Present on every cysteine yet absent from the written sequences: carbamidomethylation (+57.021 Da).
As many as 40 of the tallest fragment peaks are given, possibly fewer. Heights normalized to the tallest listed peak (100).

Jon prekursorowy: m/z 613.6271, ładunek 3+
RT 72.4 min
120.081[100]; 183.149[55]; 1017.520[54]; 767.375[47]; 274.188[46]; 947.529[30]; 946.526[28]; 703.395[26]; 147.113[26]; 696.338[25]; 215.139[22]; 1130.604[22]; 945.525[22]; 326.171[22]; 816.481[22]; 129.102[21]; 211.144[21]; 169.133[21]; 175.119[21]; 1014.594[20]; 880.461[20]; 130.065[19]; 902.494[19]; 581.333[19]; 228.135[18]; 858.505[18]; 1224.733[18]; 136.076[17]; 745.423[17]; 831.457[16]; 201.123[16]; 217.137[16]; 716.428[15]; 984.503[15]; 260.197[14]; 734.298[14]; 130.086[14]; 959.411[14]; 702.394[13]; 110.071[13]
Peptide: INFEDDPGALACEFLK
Probability: 90%
Molecular formula: C82H123N19O27S
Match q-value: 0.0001
From protein: RNA-binding protein KhpB (khpB, A0A857DMK8)
Taxon: Dehalobacter restrictus
Residues the ladder does not order: I1-N2, F3-D6, P7-A9, C12-F14
Fragment annotation:
120.08: imm(F)
129.10: y1-H2O
130.09: y1-NH3
147.11: y1
228.14: b2
260.20: y2
696.34: y5
734.30: b6
767.38: y6
880.46: y7
959.41: b9

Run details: Material from Dehalobacter restrictus was analysed. Cleavage enzyme: trypsin. These are HCD spectra acquired on Orbitrap Exploris 480.